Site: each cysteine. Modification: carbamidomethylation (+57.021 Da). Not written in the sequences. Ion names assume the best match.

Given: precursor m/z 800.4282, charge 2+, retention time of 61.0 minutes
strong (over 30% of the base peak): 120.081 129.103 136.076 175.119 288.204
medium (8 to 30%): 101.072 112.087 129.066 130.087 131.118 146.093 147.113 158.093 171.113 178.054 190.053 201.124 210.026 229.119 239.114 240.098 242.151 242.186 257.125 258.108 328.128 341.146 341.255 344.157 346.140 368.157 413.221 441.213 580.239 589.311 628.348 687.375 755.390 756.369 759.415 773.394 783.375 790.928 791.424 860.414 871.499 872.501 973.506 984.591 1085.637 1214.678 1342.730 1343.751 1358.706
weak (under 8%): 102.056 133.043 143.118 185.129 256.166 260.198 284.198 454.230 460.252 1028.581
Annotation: 101.072 a1 | 102.056 imm. E | 112.087 imm. R-NH3 | 158.093 y1-NH3 | 175.119 y1 | 239.114 b2-H2O | 240.098 b2-NH3 | 257.125 b2 | 288.204 y2 | 368.157 b3-NH3 | 460.252 y4 | 687.375 y6 | 790.928 precursor-H2O++ | 791.424 precursor-NH3++ | 871.499 y8 | 872.501 y8 iso1 | 984.591 y9 | 1085.637 y10 | 1214.678 y11 | 1342.730 y12
Leading candidate: QQQETLAIQVGDLR isolated at M+1
P(correct): 90%
PTMs: none
Backbone bonds with an ion: 9 of 13
Taxon: Homo sapiens
Measured neutral mass: 1598.842 Da (M+1 peak)
Order taken from the database: A7-I8, Q9-V10, G11-D12

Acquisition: The sample under study is from Homo sapiens. Sample details: material: colon tissue; method: LC-MS/MS, Q Exactive HF. The enzyme used for digestion was trypsin. Ion dissociation was performed by HCD.